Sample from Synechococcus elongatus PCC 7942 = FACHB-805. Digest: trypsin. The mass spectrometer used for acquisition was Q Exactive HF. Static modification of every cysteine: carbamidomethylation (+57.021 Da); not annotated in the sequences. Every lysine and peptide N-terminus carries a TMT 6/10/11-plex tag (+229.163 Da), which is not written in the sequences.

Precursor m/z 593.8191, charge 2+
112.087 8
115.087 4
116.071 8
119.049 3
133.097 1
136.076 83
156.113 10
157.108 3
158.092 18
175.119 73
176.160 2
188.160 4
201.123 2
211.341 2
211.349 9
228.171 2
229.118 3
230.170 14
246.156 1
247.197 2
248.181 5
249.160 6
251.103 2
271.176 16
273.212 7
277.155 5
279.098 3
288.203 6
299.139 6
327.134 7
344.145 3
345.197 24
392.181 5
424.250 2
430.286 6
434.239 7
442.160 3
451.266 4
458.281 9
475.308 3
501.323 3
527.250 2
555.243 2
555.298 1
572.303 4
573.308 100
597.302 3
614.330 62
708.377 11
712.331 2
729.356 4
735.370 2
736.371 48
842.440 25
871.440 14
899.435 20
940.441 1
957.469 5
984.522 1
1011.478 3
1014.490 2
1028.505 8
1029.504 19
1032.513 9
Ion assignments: 175.12: y1 +R, 288.20: y2 +L, 451.27: y3 +Y, 614.33: y4 +Y, 729.36: y5 +D, 842.44: y6 +L, 345.20: b1 +D, 458.28: b2 +L, 573.31: b3 +D, 736.37: b4 +Y, 899.44: b5 +Y, 157.11: y1-H2O, 158.09: y1-NH3, 271.18: y2-NH3, 434.24: y3-NH3, 597.30: y4-NH3, 712.33: y5-NH3, 555.30: b3-H2O, 430.29: a2, 708.38: a4, 871.44: a5, 201.12: internal LD-CO, 229.12: internal LD, 249.16: internal YL-CO, 251.10: internal DY-CO, 277.16: internal YL, 279.10: internal DY, 299.14: internal YY-CO, 327.13: internal YY, 392.18: internal LDY, 442.16: internal DYY, 555.24: internal LDYY, 112.09: R-NH3 immonium, 136.08: Y immonium, 230.17: tag ion
Candidate peptides:
1. DLDYYLR 0.99
PTMs: only the fixed ones | Monoisotopic mass: 1185.6233 Da | Precursor mass error: +0.3 ppm | Bond coverage: 6 of 6 | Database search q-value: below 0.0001 | Observed mass: 1185.624 Da | Order not fixed by the main ion series: none